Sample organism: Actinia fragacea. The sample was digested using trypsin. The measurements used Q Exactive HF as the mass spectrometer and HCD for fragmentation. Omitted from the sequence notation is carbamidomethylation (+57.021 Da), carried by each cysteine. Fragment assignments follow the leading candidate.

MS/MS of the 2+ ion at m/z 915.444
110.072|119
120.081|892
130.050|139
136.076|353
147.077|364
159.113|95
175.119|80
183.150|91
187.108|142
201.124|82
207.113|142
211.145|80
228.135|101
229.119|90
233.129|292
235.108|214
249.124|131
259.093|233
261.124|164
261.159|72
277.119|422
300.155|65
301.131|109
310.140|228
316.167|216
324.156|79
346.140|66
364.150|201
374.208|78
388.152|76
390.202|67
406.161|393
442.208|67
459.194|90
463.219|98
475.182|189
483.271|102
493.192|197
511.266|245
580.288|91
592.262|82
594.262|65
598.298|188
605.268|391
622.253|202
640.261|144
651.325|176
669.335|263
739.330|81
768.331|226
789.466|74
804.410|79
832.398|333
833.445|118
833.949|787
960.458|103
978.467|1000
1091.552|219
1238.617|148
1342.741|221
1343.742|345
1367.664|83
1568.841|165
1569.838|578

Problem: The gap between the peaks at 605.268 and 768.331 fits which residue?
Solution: They sit 163.063 apart, and that matches tyrosine (Y) (residue mass 163.063).

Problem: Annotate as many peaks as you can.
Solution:
147.08 y1
310.14 y2
605.27 y5
768.33 y6
978.47 y8
1091.55 y9
1238.62 y10
1367.66 y11
187.11 b2
463.22 b4
592.26 b5
739.33 b6
130.05 y1-NH3
364.15 y3-NH3
960.46 y8-H2O
316.17 b3-H2O
159.11 a2
374.21 int(PIY)
388.15 int(FEE-H2O)
390.20 int(EFL)
406.16 int(FEE)
493.19 int(SFEE)
511.27 int(PIYH)
598.30 int(PIYHS)
669.34 int(PIYHSA)
110.07 imm H
120.08 imm F
136.08 imm Y

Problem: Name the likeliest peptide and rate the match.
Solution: {"VSFEEFLPIYHSAYQ": "secure, 99%"}

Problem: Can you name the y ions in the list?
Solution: y1, y2, y5, y6, y8, y9, y10 and y11.

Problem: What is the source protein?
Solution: Myosin-2 essential light chain-like (LOC116297489, A0A6P8I212, Actinia tenebrosa), residues 60 to 74.

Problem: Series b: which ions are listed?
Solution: b2, b4, b5 and b6.